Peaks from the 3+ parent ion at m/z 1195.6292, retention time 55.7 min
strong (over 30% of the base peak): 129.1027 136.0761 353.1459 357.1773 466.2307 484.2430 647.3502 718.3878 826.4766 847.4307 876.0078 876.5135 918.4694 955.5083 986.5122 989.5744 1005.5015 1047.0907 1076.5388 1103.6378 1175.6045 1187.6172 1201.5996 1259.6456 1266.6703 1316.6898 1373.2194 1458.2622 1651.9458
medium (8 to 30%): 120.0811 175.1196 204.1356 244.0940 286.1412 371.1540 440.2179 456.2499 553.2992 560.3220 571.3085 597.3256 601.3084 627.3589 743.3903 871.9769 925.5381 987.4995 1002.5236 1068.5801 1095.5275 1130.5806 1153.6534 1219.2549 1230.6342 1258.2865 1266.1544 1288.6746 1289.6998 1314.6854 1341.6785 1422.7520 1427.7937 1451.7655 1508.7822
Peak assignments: Imm-Y = 136.0761, y1 = 175.1196, b3 = 286.1412, b4 = 357.1773, b5-H2O = 440.2179, b6-H2O = 553.2992, y5 = 560.3220, b6 = 571.3085, y6 = 647.3502, y7 = 718.3878, y8 = 847.4307, y9 = 918.4694, b10 = 955.5083, y10-H2O = 987.4995, y10 = 1005.5015, y11 = 1076.5388, y12 = 1175.6045, y23-H2O²⁺ = 1201.5996, y13 = 1288.6746, y14 = 1451.7655, y28²⁺ = 1458.2622
Interpretation: DLGATIVDVALPHTPQSIAAYYIVASAEASSNLAR (99%)
Modified residues: none
Formula: C159H254N42O52
Calculated monoisotopic mass: 3583.8522 Da
Bond coverage: 16 of 34
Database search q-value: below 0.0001
Species: Nitratidesulfovibrio vulgaris
Precursor neutral mass: 3583.866 Da
Order taken from the database: D1-G3, T5-I6, D8-A10, L11-Y21, S31-A34

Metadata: The study's record names Nitratidesulfovibrio vulgaris str. Hildenborough and Methanococcus maripaludis S2. Experimental condition: material: whole cells; medium: CCMA medium, anaerobic, 37 °C; time: stationary phase. Proteins were cut into peptides with trypsin. Acquisition details: instrument Orbitrap Exploris 480, fragmentation HCD.